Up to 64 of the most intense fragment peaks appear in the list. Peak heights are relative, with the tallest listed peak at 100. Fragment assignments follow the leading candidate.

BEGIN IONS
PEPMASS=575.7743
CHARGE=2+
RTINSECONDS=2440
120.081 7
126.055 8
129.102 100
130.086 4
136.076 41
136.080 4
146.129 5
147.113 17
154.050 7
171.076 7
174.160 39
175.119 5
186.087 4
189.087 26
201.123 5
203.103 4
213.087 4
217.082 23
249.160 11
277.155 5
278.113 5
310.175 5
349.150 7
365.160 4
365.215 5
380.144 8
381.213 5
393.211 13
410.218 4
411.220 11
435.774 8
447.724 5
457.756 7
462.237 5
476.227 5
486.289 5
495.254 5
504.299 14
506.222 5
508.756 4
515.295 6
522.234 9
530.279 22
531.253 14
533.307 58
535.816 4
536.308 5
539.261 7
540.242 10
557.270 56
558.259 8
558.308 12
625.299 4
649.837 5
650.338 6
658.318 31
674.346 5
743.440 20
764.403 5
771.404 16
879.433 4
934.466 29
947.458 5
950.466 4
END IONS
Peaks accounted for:
mz,ion
147.113,y1+ +K
310.175,y2+ +Y
381.213,y3+ +A
495.254,y4+ +N
658.318,y5+ +Y
771.404,y6+ +I
934.466,y7+ +Y
217.082,b2+ +SE
380.144,b3+ +Y
129.102,y1-H2O+
130.086,y1-NH3+
189.087,a2+
349.150,YNA internal
462.237,IYNA internal
136.076,imm Y
Call: SEYIYNAYK (prob. 99%)
Mass error: -0.2 ppm; Bonds covered: 7 of 8; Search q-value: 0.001; Specificity: one end was not made by the enzyme; Order taken from the database: S1-E2

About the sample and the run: Peptides were produced with trypsin as the protease. Instrument | Q Exactive HF.